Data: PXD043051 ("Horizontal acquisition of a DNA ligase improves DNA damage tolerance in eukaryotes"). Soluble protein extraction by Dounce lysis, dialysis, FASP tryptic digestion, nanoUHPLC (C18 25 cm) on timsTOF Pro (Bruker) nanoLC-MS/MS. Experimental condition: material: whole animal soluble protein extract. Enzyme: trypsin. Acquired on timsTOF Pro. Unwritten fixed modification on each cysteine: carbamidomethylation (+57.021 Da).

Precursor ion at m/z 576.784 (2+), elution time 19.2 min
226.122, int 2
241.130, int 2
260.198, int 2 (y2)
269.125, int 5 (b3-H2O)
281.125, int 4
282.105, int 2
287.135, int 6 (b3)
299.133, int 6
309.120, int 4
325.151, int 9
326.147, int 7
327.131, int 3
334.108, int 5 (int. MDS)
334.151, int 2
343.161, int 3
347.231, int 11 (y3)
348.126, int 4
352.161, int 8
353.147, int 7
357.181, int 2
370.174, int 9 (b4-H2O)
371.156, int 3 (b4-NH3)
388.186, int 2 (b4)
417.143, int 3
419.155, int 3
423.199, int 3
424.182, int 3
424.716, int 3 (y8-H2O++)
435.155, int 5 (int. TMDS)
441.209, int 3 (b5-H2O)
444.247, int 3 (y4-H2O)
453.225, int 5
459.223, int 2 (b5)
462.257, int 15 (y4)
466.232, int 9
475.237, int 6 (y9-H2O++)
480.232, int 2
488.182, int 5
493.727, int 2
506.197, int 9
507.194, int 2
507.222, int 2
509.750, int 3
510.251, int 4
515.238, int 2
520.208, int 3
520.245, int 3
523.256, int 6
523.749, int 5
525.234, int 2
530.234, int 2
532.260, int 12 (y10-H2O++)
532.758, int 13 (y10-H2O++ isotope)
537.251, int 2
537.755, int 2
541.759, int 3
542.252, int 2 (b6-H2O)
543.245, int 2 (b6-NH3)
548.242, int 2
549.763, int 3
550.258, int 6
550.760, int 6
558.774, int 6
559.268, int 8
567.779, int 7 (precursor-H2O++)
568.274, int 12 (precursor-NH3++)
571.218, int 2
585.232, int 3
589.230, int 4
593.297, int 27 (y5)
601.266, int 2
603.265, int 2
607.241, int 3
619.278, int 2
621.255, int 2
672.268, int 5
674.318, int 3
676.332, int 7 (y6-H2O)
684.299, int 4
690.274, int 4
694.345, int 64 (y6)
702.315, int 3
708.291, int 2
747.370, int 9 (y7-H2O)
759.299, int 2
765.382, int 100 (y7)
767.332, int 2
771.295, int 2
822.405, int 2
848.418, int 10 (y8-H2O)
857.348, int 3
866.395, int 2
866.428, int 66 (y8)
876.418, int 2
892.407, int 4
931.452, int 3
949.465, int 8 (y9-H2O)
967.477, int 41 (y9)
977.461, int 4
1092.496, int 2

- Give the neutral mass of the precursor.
  That works out to 1151.553 Da: (m/z − 1.00728) × 2.

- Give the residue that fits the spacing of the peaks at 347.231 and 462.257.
  Spacing 115.026 -> aspartate (D), residue mass 115.027.

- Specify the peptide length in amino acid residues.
  Its length is 11 residues.

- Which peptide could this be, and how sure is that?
  1. ANTTATMDSIK, 99%

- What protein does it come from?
  Tropomyosin (EDS130_LOCUS26412, A0A814XVR1, Adineta ricciae), residues 5 to 15 (other genes whose proteins hold it: 9).

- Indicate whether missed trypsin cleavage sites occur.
  The peptide contains none.